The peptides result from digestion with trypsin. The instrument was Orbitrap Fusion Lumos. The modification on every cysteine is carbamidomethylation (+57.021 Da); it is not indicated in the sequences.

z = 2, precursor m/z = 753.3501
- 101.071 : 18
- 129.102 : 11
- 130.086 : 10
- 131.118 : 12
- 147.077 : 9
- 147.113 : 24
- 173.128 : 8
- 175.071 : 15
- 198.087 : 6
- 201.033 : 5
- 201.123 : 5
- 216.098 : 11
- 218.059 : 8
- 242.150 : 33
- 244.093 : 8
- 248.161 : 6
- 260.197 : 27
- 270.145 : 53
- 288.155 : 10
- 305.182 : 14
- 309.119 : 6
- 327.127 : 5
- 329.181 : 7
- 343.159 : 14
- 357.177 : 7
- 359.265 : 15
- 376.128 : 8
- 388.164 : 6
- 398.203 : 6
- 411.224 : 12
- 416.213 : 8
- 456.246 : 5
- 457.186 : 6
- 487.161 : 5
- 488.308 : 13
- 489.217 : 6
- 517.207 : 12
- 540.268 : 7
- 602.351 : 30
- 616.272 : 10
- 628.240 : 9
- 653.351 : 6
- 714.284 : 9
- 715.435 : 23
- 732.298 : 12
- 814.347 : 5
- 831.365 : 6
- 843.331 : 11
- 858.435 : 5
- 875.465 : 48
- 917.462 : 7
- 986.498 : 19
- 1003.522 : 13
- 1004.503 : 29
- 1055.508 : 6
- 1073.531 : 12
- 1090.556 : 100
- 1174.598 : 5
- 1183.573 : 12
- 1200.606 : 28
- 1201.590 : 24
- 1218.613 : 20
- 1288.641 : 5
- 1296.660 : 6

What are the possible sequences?
1. GCNGLSYTLEYTK (prob. 99%)

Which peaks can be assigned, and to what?
129.102 (y1-H2O); 130.086 (y1-NH3); 147.113 (y1); 218.059 (b2); 248.161 (y2); 411.224 (y3); 540.268 (y4); 653.351 (y5); 917.462 (y7); 1004.503 (y8); 1174.598 (y10); 1288.641 (y11)

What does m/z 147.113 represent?
The signal at m/z 147.113 is annotated y1: the last residue (K), charge 1+.

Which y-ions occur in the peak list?
y1, y2, y3, y4, y5, y7, y8, y10 and y11.